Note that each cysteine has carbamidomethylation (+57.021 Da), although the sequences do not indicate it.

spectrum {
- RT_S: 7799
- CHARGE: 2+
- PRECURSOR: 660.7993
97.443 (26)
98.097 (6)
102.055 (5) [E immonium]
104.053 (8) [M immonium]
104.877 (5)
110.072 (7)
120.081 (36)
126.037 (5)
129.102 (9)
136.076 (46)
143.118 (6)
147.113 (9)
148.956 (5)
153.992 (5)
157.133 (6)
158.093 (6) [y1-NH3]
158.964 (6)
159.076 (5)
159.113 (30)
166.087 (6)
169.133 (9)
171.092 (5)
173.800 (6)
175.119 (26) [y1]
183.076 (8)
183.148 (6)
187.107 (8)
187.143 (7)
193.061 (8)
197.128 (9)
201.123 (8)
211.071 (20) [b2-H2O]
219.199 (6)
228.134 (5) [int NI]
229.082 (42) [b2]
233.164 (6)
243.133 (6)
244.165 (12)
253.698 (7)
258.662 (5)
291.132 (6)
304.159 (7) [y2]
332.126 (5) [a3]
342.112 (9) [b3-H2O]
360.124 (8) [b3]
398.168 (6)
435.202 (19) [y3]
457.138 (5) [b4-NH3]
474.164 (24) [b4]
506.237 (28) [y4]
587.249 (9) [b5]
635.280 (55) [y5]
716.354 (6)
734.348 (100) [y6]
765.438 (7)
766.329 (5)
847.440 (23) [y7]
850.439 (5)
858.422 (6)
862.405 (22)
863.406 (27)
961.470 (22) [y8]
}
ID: (ac)-EGMNIVEAMER
Est. probability: 85%
Elemental formula: C53H89N15O20S2 | Explained intensity: 50% | Cleavages seen: 9 of 10 | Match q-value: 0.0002 | Protein: Peptidyl-prolyl cis-trans isomerase A (Ppia, P17742) | Protein's organism: Mus musculus

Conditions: Species of origin: Mus musculus. Recorded for this sample: material: whole brain lysate immunoprecipitate; treatment: control IgG IP; extract: gel plug in-gel tryptic digest. Proteins were cut into peptides with trypsin. Note that the data were acquired on Q Exactive Plus with HCD fragmentation.